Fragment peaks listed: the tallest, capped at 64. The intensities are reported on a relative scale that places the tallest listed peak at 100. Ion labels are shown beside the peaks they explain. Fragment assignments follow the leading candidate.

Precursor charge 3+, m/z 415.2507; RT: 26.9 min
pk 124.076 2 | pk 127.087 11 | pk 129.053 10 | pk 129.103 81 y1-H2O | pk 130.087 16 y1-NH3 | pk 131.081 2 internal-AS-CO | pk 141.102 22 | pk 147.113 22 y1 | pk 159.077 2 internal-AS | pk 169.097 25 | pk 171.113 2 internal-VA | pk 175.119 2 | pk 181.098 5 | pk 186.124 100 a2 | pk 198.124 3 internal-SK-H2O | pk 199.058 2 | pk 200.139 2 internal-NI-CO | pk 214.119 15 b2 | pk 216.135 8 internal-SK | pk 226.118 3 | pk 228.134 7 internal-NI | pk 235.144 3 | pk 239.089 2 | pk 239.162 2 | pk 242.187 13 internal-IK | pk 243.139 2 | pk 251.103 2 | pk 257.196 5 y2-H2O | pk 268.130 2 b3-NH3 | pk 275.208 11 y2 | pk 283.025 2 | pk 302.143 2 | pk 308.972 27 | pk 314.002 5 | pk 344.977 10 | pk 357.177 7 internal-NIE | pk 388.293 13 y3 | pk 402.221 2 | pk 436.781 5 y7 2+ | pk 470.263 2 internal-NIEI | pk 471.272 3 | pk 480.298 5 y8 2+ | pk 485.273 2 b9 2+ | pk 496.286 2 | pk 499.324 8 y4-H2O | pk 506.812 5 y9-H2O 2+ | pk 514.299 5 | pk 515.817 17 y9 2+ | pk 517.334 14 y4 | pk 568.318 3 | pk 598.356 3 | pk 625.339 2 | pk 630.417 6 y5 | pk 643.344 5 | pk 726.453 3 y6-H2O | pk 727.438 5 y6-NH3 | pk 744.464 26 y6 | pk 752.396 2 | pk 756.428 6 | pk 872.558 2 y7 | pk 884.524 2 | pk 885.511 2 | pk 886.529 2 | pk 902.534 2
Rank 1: NVASKNIEIKK, 99%
Chemical formula: C54H98N16O17 | Monoisotopic mass: 1242.7296 Da | Precursor error: +0.5 ppm | Intensity explained: 70% | Protein match: AP-3 complex subunit beta-1 (AP3B1, O00203) | Residues: 86-96 | Taxon: Homo sapiens | Precursor neutral mass: 1242.730 Da | Order not shown by the fragments: N1-V2

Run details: The biological source of the sample is Homo sapiens. Enzyme used for proteolysis: trypsin. Fragmentation technique: HCD.